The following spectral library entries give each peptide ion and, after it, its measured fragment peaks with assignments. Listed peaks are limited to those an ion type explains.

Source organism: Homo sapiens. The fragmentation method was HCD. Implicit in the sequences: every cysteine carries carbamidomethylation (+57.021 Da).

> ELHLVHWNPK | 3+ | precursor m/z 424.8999
102.055 182 a1
110.071 838 imm. H
129.102 428 y1-H2O
130.086 161 y1-NH3
147.113 282 y1
159.092 456 imm. W
215.139 699 a2
223.155 192 LH-CO internal
244.166 685 y2
251.151 221 LH internal
341.178 385 y5++
344.192 252 y8+++
350.218 148 HLV internal
358.210 187 y3
362.182 268 b3-H2O
380.193 160 b3
381.887 195 y9+++
418.897 999 precursor-H2O+++
447.254 163 y7++
475.268 204 b4-H2O
506.263 358 b8-H2O++
515.784 470 y8++
544.287 328 y4
681.348 201 y5
711.392 210 b6-H2O
780.419 175 y6
Probability correct: 99%